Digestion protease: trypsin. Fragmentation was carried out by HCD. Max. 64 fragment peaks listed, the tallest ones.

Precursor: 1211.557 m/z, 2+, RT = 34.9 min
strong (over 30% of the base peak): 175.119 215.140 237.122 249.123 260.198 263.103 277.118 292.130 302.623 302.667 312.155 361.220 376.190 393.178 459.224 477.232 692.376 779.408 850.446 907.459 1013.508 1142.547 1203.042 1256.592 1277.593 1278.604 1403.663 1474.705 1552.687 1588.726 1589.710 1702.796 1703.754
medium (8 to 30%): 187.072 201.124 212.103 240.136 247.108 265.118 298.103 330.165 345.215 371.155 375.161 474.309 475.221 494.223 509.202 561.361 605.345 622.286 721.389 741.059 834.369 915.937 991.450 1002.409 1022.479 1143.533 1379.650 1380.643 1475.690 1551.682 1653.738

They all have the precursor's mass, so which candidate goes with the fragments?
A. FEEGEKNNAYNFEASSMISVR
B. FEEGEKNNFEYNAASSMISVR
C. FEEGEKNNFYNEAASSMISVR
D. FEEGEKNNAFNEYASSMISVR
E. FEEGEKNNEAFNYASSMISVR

FEEGEKNNAFNEYASSMISVR, option D.

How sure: 99%
Fragment annotation:
| m/z | ion |
|---|---|
| 175.119 | y1 |
| 249.123 | a2 |
| 277.118 | b2 |
| 361.220 | y3 |
| 474.309 | y4 |
| 605.345 | y5 |
| 692.376 | y6 |
| 779.408 | y7 |
| 834.369 | b7 |
| 850.446 | y8 |
| 915.937 | y16²⁺ |
| 1002.409 | b9-NH3 |
| 1013.508 | y9 |
| 1142.547 | y10 |
| 1203.042 | precursor-NH3²⁺ |
| 1256.592 | y11 |
| 1403.663 | y12 |
| 1474.705 | y13 |
| 1588.726 | y14 |
| 1702.796 | y15 |